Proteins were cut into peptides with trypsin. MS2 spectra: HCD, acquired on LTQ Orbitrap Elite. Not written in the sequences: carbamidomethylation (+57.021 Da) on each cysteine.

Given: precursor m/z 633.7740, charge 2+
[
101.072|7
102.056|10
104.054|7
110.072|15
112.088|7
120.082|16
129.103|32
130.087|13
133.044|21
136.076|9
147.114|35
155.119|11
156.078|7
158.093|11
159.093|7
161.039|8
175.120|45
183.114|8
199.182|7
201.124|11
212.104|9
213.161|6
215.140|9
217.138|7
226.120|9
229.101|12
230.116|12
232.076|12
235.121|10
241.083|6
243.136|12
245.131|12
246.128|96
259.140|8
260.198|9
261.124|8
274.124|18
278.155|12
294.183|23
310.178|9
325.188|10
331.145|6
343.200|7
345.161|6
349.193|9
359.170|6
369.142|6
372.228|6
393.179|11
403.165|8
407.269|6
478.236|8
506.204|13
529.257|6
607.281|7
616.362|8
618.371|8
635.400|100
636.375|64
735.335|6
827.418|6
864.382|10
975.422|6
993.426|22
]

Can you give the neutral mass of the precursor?
It comes to 1265.533 Da, via (m/z − 1.00728) × 2.

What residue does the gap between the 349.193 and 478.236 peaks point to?
They sit 129.043 apart, and that matches glutamate (E) (residue mass 129.043).

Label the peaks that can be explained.
y1 = 147.114, y2 = 278.155, y3 = 349.193, y4 = 478.236, y5 = 607.281, y6 = 735.335, y7 = 864.382, y8 = 993.426, b2 = 274.124, b3 = 403.165, y1-H2O = 129.103, y1-NH3 = 130.087, y6-H2O²⁺ = 359.170, y8-H2O = 975.422, a1 = 133.044, a2 = 246.128, imm. Q = 101.072, imm. E = 102.056, imm. M = 104.054

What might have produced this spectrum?
1. CLEEQEEAMK 0.99

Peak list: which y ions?
y1, y2, y3, y4, y5, y6, y7 and y8.